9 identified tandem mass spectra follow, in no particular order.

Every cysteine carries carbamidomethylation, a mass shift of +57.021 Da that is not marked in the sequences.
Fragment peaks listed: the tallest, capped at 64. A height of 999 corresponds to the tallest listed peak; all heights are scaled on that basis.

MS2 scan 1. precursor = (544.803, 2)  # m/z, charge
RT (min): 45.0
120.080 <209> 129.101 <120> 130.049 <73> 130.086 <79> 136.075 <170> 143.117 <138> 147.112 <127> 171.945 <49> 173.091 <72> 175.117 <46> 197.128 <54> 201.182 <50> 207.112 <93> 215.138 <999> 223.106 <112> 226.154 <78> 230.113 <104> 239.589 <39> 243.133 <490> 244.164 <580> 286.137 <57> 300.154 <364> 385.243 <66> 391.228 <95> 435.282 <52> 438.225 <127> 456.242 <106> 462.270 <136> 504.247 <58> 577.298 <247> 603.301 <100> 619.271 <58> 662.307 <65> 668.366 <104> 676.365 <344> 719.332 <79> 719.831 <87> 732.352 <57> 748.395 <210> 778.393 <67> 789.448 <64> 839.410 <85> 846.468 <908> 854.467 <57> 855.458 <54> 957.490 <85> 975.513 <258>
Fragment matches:
147.112: y1 +K
244.164: y2 +P
391.228: y3 +F
462.270: y4 +A
577.298: y5 +D
676.365: y6 +V
789.448: y7 +L
846.468: y8 +G
975.513: y9 +E
243.133: b2 +LE
300.154: b3 +G
129.101: y1-H2O
130.086: y1-NH3
226.154: y2-H2O
215.138: a2
286.137: internal-VDA
120.080: imm(F)
Candidate sequences:
#1 LEGLVDAFPK, probability 99%
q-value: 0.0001
Source protein: Probable coatomer subunit delta (copd-1, Q09236)

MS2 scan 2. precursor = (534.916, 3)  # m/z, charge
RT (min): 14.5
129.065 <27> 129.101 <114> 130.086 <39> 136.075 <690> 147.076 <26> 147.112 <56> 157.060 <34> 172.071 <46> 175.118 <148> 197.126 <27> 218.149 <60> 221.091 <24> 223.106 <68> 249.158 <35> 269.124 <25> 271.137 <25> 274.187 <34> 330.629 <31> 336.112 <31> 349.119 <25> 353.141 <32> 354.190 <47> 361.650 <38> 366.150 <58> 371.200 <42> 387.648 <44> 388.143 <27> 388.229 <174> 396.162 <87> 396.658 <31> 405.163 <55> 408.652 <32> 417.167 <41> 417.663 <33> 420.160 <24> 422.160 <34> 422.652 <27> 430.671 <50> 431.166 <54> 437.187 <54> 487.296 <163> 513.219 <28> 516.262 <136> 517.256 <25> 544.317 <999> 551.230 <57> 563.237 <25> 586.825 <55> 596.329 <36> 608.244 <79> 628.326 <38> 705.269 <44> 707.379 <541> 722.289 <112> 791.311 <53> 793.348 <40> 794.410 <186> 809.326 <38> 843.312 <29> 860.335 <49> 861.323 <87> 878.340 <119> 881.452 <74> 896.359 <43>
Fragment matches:
175.118: y1 +R
274.187: y2 +V
388.229: y3 +N
487.296: y4 +V
544.317: y5 +G
707.379: y6 +Y
354.190: y6²⁺
794.410: y7 +S
881.452: y8 +S
366.150: b3 +NNH
437.187: b4 +A
551.230: b5 +N
608.244: b6 +G
722.289: b7 +N
361.650: b7²⁺
809.326: b8 +S
405.163: b8²⁺
896.359: b9 +S
371.200: y3-NH3
349.119: b3-NH3
420.160: b4-NH3
705.269: b7-NH3
353.141: b7-NH3²⁺
791.311: b8-H2O
396.162: b8-H2O²⁺
396.658: b8-NH3²⁺
878.340: b9-H2O
172.071: internal-NG
221.091: internal-YG
271.137: internal-GVN
136.075: imm(Y)
Candidate sequences:
#1 NNHANGNSSYGVNVR, probability 99%
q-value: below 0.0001
Source protein: T-complex protein 1 subunit delta (cct-4, P47208)

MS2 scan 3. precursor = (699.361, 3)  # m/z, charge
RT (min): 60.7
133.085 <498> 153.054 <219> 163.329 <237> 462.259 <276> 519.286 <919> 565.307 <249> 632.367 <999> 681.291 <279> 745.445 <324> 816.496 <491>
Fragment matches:
462.259: y4
519.286: y5 +G
632.367: y6 +I
745.445: y7 +I
816.496: y8 +A
681.291: b6
Candidate sequences:
#1 EGAEFFPSQSSLAIIGSSLR, probability 90%
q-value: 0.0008
Source protein: Nucleoporin p58/p45 (npp-4, Q9XWK3)

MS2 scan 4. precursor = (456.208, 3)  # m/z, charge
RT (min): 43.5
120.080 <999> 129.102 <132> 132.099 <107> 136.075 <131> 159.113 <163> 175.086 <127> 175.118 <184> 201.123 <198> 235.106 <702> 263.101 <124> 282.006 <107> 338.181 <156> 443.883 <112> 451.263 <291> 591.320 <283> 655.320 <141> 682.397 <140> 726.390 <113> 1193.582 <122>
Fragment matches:
175.118: y1 +R
338.181: y2 +Y
451.263: y3 +I
655.320: y5 +GM[Oxidation]
263.101: b2 +DF
591.320: y5-CH4SO
235.106: a2
120.080: imm(F)
136.075: imm(Y)
Candidate sequences:
#1 DFSTGGFGM[Oxidation]IYR, probability 90%
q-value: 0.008
Source protein: DNA replication licensing factor mcm-5 (mcm-5, Q21902)

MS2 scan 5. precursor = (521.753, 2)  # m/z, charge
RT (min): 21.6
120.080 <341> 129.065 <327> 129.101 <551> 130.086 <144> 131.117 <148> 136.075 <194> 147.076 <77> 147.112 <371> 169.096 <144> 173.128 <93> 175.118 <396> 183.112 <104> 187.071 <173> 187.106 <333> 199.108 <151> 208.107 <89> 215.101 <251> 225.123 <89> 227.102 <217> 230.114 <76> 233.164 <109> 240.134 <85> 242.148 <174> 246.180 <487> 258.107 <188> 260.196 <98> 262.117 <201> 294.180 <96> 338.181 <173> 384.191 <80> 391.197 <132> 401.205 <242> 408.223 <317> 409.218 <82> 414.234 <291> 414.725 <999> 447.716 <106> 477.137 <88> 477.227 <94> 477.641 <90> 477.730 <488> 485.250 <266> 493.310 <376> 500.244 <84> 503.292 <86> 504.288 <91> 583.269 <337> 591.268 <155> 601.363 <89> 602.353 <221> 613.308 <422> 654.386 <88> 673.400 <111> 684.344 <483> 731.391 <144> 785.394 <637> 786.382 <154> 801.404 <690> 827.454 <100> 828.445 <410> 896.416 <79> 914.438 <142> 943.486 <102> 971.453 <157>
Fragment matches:
175.118: y1 +R
338.181: y2 +Y
485.250: y3 +F
613.308: y4 +Q
684.344: y5 +A
785.394: y6 +T
914.438: y7 +E
971.453: y8 +G
129.065: b2 +AG
258.107: b3 +E
384.191: y6-H2O²⁺
896.416: y7-H2O
477.227: y8-H2O²⁺
230.114: a3
120.080: imm(F)
136.075: imm(Y)
Candidate sequences:
#1 AGETAQFYR, probability 99%
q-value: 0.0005
Source protein: WaRThog (Hedgehog-like family) (wrt-2, Q20677)

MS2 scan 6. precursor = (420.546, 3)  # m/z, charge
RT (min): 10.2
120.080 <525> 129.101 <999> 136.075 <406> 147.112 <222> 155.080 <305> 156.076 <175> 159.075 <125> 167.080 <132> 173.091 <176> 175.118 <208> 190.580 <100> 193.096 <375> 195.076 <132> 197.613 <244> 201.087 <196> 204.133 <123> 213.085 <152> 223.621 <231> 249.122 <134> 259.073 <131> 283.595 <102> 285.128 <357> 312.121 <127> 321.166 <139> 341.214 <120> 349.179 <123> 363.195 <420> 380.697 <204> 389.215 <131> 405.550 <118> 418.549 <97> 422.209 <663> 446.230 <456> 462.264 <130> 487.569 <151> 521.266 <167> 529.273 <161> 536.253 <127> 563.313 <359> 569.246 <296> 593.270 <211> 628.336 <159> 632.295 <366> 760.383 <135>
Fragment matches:
175.118: y1 +R
349.179: y3 +SS
446.230: y4 +P
223.621: y4²⁺
632.295: y6 +GE
760.383: y7 +K
380.697: y7²⁺
201.087: b2 +EA
628.336: b6
521.266: y10-H2O²⁺
312.121: b3-H2O
173.091: a2
Candidate sequences:
#1 EAEAVKGEPSSR, probability 99%
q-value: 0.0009
Source protein: E3 ubiquitin-protein ligase UBR5 (ubr-5, G5EDT9)

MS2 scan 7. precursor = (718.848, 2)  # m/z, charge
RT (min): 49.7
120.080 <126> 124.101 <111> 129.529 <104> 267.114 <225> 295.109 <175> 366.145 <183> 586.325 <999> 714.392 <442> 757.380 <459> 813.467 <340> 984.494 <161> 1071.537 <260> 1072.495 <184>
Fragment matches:
757.380: y6
984.494: y8 +NI
1071.537: y9 +S
295.109: b2 +M[Oxidation]F
366.145: b3 +A
267.114: a2
120.080: imm(F)
Candidate sequences:
#1 M[Oxidation]FASNIPWMAPR, probability 90%
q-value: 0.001
Source protein: Leucine-rich repeat-containing protein let-4 (sym-1, G5EFP4)

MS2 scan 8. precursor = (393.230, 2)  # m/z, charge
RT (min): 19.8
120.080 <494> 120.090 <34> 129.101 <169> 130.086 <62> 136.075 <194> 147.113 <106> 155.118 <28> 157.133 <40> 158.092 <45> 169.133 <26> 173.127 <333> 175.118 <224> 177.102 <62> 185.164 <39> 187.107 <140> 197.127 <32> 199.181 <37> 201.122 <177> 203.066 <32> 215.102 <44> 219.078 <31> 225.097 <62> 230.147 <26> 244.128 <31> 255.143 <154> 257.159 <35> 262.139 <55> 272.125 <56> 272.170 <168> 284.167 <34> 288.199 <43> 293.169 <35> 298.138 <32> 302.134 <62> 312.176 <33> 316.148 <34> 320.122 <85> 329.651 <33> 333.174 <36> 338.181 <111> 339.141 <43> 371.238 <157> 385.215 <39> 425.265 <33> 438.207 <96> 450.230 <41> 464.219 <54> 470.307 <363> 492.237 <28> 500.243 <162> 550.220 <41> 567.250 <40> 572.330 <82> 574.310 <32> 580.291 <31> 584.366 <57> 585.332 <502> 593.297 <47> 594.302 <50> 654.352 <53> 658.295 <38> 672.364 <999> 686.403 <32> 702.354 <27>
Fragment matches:
175.118: y1 +R
272.170: y2 +P
371.238: y3 +V
470.307: y4 +V
585.332: y5 +D
293.169: y5²⁺
672.364: y6 +S
201.122: b2 +IS
316.148: b3 +D
158.092: y1-NH3
255.143: y2-NH3
284.167: y5-H2O²⁺
654.352: y6-H2O
298.138: b3-H2O
173.127: a2
169.133: internal-VP-CO
187.107: internal-DV-CO
197.127: internal-VP
203.066: internal-SD
215.102: internal-DV
302.134: internal-SDV
Candidate sequences:
#1 ISDVVPR, probability 99%
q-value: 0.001
Source protein: Rab3 GTPase-activating protein regulatory subunit (rbg-2, Q22670)

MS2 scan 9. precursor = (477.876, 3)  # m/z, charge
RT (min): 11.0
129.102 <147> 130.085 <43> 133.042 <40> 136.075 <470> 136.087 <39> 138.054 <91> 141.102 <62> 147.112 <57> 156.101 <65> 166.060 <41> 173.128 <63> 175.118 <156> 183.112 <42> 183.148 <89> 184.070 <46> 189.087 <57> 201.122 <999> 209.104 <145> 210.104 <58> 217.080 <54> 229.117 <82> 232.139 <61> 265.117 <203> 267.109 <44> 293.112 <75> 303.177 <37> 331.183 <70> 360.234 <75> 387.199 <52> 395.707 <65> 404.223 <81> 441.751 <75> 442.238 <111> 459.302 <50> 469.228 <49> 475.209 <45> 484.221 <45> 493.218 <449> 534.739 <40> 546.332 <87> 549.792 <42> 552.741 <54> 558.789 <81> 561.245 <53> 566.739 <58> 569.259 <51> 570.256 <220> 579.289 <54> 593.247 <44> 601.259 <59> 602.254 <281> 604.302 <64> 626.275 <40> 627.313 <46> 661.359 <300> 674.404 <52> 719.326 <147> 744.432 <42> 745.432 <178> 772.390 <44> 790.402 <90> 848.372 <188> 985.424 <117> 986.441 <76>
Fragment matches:
175.118: y1 +R
303.177: y2 +Q
404.223: y3 +T
604.302: y5 +AE
719.326: y6 +D
848.372: y7 +E
985.424: y8 +H
493.218: y8²⁺
566.739: y9²⁺ +M[Oxidation]
602.254: y10²⁺ +A
229.117: b2 +DI
387.199: y3-NH3
534.739: y9-CH4SO²⁺
570.256: y10-CH4SO²⁺
593.247: y10-H2O²⁺
201.122: a2
267.109: internal-HE
Candidate sequences:
#1 DIAM[Oxidation]HEDAETQR, probability 99%
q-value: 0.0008
Source protein: UNC-45 (unc-45, G5EG62)

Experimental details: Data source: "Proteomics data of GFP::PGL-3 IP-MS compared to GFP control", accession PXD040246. Origin (species): Caenorhabditis elegans. Recorded for this sample: material: embryos; treatment: heat stress (26 °C); extract: GFP-Trap immunoprecipitation. The digestion used trypsin. Tandem mass spectra were obtained on Orbitrap Exploris 480 by means of HCD fragmentation.